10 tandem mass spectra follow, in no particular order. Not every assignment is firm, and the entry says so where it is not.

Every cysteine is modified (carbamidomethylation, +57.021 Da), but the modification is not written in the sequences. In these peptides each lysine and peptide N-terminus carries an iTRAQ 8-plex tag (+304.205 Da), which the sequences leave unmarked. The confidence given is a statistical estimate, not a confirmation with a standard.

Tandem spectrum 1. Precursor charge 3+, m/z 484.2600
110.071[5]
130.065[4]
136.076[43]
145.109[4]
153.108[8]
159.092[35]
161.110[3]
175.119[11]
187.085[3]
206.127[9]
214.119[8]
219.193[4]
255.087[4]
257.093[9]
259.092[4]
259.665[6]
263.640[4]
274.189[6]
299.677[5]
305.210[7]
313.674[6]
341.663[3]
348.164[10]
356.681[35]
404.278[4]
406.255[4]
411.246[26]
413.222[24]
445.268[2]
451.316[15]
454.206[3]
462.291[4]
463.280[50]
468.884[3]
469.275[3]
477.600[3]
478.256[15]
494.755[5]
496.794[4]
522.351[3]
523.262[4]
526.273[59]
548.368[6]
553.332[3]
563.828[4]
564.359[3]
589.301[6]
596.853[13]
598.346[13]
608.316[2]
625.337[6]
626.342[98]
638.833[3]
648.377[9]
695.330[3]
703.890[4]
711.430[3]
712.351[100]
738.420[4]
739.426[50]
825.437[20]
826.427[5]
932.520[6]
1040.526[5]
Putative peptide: TGYLWDHVR, probability 0.99
Calculated mass: 1449.7672 Da; Error: -6.2 ppm; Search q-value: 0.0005; Measured neutral mass: 1449.758 Da; Stretches of unproven order: none
Ion assignments: 712.351 (y5), 626.342 (b3), 526.273 (y4), 739.426 (b4), 463.280 (b2), 136.076 (imm Y), 356.681 (y5^2), 159.092 (imm W), 411.246 (y3), 413.222 (y6^2), 825.437 (y6), 478.256 (parent-H2O^3), 598.346 (a3), 175.119 (y1), 348.164 (y5-NH3^2), 206.127 (y3^2), 305.210 (tag ion), 589.301 (b7^2), 274.189 (y2), 1040.526 (b6), 494.755 (y7^2), 110.071 (imm H), 523.262 (y8^2), 406.255 (b1), 263.640 (y4^2), 711.430 (a4), 638.833 (b8^2), 695.330 (y5-NH3), 445.268 (b2-H2O)

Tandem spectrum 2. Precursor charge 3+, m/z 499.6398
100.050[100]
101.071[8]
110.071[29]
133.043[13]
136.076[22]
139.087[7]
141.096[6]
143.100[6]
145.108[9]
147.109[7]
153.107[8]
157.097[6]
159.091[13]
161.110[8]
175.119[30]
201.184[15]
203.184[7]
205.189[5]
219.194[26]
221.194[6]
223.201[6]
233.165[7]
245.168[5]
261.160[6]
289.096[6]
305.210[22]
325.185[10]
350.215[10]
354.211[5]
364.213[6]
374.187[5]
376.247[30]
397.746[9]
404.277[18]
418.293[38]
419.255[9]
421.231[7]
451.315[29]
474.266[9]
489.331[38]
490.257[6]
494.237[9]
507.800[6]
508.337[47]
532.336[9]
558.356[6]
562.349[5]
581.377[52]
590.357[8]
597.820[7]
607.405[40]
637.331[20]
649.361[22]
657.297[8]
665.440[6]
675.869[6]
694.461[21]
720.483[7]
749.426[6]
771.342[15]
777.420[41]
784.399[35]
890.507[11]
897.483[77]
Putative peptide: ALCQIVGK, probability 0.99
Calculated mass: 1495.9006 Da; Error: -2.0 ppm; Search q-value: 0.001; Measured neutral mass: 1495.898 Da; Stretches of unproven order: none
Ion assignments: 508.337 (y2), 777.420 (b4), 607.405 (y3), 489.331 (b2), 376.247 (b1), 451.315 (y1), 649.361 (b3), 305.210 (tag ion), 133.043 (imm C(cam)), 890.507 (b5), 101.071 (imm Q), 720.483 (y4), 749.426 (a4)

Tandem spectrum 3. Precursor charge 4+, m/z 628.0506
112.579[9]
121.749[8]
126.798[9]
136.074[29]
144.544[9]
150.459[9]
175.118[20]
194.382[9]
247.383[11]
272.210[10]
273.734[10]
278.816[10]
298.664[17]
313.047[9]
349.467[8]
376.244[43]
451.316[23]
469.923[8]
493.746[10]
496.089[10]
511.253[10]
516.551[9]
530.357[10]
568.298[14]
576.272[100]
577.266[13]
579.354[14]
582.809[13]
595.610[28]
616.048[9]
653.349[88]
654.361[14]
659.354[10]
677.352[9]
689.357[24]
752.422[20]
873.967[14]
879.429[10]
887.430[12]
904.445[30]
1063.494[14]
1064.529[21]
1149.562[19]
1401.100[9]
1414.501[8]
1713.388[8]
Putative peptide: AYGGVGDAS[Phospho]VVSSAGGTLGENTR, probability 0.75; alternatively AYGGVGDASVVS[Phospho]SAGGTLGENTR, probability 0.05; alternatively AYGGVGDASVVSS[Phospho]AGGTLGENTR, probability 0.05
The doubt is over which residue is modified.
Measured neutral mass: 2508.173 Da
Ion assignments (first sequence): 576.272 (y5), 653.349 (b4), 376.244 (b1), 904.445 (y9), 136.074 (imm Y), 689.357 (y6), 1064.529 (b9-H3PO4), 752.422 (b5), 175.118 (y1), 1149.562 (y12), 887.430 (y9-NH3)

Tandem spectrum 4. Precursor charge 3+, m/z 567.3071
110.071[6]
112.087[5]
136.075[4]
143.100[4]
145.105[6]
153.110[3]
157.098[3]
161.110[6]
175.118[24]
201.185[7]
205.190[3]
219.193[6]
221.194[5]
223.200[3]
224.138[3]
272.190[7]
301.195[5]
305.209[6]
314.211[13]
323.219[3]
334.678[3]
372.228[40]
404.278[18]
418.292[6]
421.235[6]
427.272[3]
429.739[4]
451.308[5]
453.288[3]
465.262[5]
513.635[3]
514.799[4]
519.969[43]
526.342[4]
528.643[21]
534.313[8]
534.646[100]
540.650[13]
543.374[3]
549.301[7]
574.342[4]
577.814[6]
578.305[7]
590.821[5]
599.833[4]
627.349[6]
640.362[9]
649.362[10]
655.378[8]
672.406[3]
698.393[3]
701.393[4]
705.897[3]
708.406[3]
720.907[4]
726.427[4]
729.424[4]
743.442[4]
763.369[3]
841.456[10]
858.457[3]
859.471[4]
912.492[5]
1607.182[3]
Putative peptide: VTS[Phospho]VADAEVIRR, probability 0.90; alternatively VT[Phospho]SVADAEVIRR, probability 0.05
The doubt is over which residue is modified.
Calculated mass: 1698.8973 Da; Error: +1.3 ppm; Measured neutral mass: 1698.899 Da; Stretches of unproven order: T2-S3, V9-R11
Ion assignments (first sequence): 534.646 (parent-H3PO4^3), 372.228 (y6^2), 175.118 (y1), 404.278 (b1), 841.456 (y7-NH3), 655.378 (y5-NH3), 549.301 (y10-H3PO4^2), 272.190 (y4^2), 305.209 (tag ion), 421.235 (y7-NH3^2), 112.087 (imm R-NH3), 912.492 (y8-NH3), 465.262 (y8^2), 743.442 (y6), 859.471 (b6-H3PO4), 599.833 (y11-H3PO4^2), 514.799 (y9^2), 574.342 (b3-H3PO4), 726.427 (y6-NH3), 429.739 (y7^2), 526.342 (y4-NH3), 427.272 (y3-NH3), 672.406 (y5), 543.374 (y4)

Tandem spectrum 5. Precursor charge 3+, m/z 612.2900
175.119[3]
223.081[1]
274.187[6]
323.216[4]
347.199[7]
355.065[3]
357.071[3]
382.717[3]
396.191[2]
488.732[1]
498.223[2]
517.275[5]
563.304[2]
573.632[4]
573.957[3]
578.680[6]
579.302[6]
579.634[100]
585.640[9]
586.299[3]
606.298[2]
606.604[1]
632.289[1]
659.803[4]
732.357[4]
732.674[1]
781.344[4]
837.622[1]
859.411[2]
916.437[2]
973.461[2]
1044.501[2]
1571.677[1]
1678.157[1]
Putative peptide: RYS[Phospho]AGGGGLDGGEVR, probability 0.90
Calculated mass: 1833.8677 Da; Error: -10.7 ppm; Measured neutral mass: 1833.848 Da; Stretches of unproven order: R1-S3, G7-L9, G11-E13
Ion assignments: 579.634 (parent-H3PO4^3), 347.199 (b3-H3PO4^2), 274.187 (y2), 517.275 (y5), 659.803 (b10^2), 781.344 (b13^2), 732.357 (b13-H3PO4^2), 382.717 (b4-H3PO4^2), 175.119 (y1), 606.298 (parent-H2O^3), 1044.501 (y12), 973.461 (y11), 396.191 (b3^2), 859.411 (y9), 916.437 (y10), 632.289 (y6), 488.732 (b6^2)

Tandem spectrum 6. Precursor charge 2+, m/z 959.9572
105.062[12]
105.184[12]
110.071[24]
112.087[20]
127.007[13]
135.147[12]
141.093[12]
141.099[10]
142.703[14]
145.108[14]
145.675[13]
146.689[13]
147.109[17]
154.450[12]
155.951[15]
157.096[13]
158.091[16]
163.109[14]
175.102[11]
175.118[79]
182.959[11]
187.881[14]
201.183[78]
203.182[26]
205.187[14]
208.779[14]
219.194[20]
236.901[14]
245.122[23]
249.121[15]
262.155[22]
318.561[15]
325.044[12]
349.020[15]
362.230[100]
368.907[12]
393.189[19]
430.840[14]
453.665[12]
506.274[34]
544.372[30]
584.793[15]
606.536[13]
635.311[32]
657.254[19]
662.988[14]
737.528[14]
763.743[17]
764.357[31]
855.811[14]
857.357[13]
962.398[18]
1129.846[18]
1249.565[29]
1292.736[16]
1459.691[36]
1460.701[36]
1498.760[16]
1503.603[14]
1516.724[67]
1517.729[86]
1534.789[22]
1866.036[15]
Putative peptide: GPLS[Phospho]SISEEEIMSR, probability 0.50; alternatively GPLSS[Phospho]ISEEEIMSR, probability 0.35; alternatively GPLSSIS[Phospho]EEEIMSR, probability 0.10
The doubt is over which residue is modified.
Measured neutral mass: 1917.900 Da
Ion assignments (first sequence): 362.230 (b1), 175.118 (y1), 1460.701 (y13-H3PO4+i), 1459.691 (y13-H3PO4), 506.274 (y4), 635.311 (y5), 764.357 (y6), 544.372 (a3), 1249.565 (y11-H3PO4), 245.122 (y2-NH3), 112.087 (imm R-NH3), 393.189 (y3), 158.091 (y1-NH3)

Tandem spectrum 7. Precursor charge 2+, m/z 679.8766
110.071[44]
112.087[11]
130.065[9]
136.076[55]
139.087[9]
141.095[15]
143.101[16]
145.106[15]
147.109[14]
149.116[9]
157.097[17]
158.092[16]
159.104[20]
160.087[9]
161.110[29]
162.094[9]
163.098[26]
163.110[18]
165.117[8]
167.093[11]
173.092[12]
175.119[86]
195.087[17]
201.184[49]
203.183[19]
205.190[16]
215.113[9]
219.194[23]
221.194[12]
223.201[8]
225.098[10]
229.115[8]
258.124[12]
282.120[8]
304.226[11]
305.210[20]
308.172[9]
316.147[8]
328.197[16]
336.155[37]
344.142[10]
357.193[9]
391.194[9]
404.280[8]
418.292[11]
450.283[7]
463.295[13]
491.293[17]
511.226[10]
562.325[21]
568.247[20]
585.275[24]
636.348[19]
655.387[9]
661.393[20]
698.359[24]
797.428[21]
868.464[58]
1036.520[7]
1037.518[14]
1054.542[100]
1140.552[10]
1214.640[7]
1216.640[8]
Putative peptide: WAVIGHSER, probability 0.99
Calculated mass: 1357.7409 Da; Error: -1.7 ppm; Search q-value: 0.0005; Measured neutral mass: 1357.739 Da; Stretches of unproven order: G5-H6, S7-E8
Ion assignments: 175.119 (y1), 868.464 (y8), 110.071 (imm H), 698.359 (y6), 585.275 (y5), 797.428 (y7), 562.325 (b2), 661.393 (b3), 568.247 (y5-NH3), 491.293 (b1), 158.092 (y1-NH3), 463.295 (a1), 112.087 (imm R-NH3), 511.226 (y4-NH3), 308.172 (int(IGH)), 391.194 (y3), 282.120 (int(GHS))

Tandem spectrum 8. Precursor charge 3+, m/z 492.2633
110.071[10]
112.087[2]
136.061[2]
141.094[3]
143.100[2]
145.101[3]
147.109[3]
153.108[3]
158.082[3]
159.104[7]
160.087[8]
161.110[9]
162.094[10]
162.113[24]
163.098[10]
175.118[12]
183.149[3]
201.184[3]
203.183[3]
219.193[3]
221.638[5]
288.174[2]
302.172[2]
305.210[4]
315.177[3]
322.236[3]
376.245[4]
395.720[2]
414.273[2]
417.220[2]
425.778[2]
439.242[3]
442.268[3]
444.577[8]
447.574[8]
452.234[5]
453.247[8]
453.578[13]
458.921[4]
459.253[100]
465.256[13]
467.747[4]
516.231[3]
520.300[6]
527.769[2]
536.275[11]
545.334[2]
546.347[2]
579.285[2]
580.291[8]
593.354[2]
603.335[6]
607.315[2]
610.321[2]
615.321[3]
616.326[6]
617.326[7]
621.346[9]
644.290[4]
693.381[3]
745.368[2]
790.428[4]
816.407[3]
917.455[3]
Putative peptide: ASGTPIQHGM[Oxidation]R, probability 0.90
Calculated mass: 1473.7665 Da; Error: +1.1 ppm; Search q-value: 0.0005; Measured neutral mass: 1473.768 Da; Stretches of unproven order: S2-G3, P5-I6, H8-M10
Ion assignments: 175.118 (y1), 110.071 (imm H), 621.346 (b4), 580.291 (y5-CH4SO), 520.300 (b3), 603.335 (b4-H2O), 452.234 (y4-CH4SO), 790.428 (y7-CH4SO), 376.245 (b1), 305.210 (tag ion), 644.290 (y5), 315.177 (y3-CH4SO), 516.231 (y4), 593.354 (a4), 112.087 (imm R-NH3)

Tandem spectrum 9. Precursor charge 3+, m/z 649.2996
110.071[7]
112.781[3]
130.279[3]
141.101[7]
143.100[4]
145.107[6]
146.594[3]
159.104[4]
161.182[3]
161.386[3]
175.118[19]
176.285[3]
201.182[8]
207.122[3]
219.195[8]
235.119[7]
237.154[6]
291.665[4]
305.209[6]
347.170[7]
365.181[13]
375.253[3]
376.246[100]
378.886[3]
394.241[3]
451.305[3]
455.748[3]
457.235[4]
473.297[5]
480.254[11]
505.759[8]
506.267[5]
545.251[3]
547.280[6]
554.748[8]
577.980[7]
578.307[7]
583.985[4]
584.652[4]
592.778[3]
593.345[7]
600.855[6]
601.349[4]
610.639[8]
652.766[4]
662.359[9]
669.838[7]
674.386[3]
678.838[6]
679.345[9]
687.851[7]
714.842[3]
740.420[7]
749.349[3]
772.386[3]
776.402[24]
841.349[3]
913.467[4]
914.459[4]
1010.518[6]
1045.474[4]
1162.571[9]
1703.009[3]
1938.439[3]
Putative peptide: APPST[Phospho]PHNS[Phospho]ISFAR, probability 0.70; alternatively APPS[Phospho]TPHNS[Phospho]ISFAR, probability 0.30
The doubt is over which residue is modified.
Measured neutral mass: 1944.877 Da
Ion assignments (first sequence): 376.246 (b1), 776.402 (y7-H3PO4), 175.118 (y1), 480.254 (y4), 662.359 (y6-H3PO4), 554.748 (y9^2), 505.759 (y9-H3PO4^2), 740.420 (b5-H3PO4), 235.119 (int(PH)), 593.345 (y5), 110.071 (imm H), 305.209 (tag ion), 1010.518 (y9-H3PO4), 473.297 (b2), 457.235 (y8-H3PO4^2), 913.467 (y8-H3PO4), 207.122 (int(PH-CO))

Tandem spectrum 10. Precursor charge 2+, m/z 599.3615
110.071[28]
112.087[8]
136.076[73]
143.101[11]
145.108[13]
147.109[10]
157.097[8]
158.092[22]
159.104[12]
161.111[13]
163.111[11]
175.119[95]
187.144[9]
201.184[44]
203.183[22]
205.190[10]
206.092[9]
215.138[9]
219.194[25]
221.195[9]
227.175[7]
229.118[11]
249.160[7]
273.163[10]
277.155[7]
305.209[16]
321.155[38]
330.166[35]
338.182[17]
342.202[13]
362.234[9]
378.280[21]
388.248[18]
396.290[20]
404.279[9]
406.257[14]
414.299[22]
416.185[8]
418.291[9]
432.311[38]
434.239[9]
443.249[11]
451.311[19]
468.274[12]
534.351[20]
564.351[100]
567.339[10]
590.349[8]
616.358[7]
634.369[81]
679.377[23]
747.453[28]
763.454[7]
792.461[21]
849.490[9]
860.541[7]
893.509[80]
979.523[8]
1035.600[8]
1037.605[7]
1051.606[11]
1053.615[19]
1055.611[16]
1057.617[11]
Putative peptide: TLDLLYR, probability 0.99
Calculated mass: 1196.7072 Da; Error: +1.1 ppm; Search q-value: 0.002; Measured neutral mass: 1196.708 Da; Stretches of unproven order: none
Ion assignments: 564.351 (y4), 175.119 (y1), 634.369 (b3), 136.076 (imm Y), 321.155 (y2-NH3), 747.453 (b4), 679.377 (y5), 158.092 (y1-NH3), 792.461 (y6), 338.182 (y2), 406.257 (b1), 342.202 (int(LDL)), 229.118 (int(LD)), 434.239 (y3-NH3), 590.349 (parent-H2O^2), 112.087 (imm R-NH3), 860.541 (b5), 277.155 (int(LY)), 249.160 (int(LY-CO)), 616.358 (b3-H2O), 227.175 (int(LL))

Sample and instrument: Material from Phaeodactylum tricornutum was analysed. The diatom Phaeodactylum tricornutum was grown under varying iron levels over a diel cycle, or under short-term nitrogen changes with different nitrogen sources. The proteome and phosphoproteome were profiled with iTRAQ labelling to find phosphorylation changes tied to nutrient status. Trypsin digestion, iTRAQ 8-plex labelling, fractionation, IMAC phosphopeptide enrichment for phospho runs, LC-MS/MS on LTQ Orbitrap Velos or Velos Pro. The proteins were cleaved with trypsin. Tandem mass spectra were obtained on LTQ Orbitrap Velos.